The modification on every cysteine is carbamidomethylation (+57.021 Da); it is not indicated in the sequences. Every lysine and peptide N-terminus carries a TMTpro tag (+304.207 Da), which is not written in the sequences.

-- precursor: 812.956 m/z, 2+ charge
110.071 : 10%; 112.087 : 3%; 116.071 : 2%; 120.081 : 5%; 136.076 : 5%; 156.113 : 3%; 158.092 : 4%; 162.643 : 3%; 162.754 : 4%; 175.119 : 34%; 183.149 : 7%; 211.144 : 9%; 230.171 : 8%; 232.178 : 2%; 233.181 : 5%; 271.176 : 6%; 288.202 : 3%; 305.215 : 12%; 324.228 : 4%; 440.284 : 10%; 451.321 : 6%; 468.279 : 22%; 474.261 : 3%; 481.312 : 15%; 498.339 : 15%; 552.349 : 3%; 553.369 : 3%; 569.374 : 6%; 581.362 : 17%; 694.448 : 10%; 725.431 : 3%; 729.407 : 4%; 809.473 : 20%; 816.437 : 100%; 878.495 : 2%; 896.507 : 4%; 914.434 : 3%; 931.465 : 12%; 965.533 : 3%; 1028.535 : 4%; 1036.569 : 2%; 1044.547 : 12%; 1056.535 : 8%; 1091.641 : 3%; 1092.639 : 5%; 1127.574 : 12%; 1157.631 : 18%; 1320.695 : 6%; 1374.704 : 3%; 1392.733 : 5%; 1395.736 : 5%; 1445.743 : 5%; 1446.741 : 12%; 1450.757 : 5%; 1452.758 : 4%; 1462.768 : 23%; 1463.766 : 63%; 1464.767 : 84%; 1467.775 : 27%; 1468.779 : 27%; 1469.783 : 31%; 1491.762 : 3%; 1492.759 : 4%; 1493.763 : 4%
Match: YLLDSCAPLLR
Estimated probability: 0.99
Other candidates: nothing close
Molecular formula: C67[13C]7H122N16[15N]2O20S; Calculated monoisotopic mass: 1623.8979 Da; Explained intensity: 51%; Bonds covered: 9 of 10; Organism: Homo sapiens; Measured neutral mass: 1623.897 Da
Ions assigned:
- 112.087: immonium R-NH3
- 136.076: immonium Y
- 158.092: y1-NH3
- 175.119: y1
- 183.149: internal-PL-CO
- 211.144: internal-PL
- 271.176: y2-NH3
- 288.202: y2
- 305.215: cleaved tag
- 324.228: internal-PLL
- 440.284: a1
- 468.279: b1
- 481.312: y4-NH3
- 498.339: y4
- 552.349: y5-NH3
- 553.369: a2
- 569.374: y5
- 581.362: b2
- 694.448: b3
- 729.407: y6
- 809.473: b4
- 816.437: y7
- 878.495: b5-H2O
- 896.507: b5
- 914.434: y8-NH3
- 931.465: y8
- 1028.535: a6
- 1044.547: y9
- 1056.535: b6
- 1127.574: b7
- 1157.631: y10

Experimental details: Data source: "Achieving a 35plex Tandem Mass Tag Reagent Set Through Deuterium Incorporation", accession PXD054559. The material is from Homo sapiens. Experimental condition: material: cells. Digestion: trypsin. MS/MS fragmentation: HCD.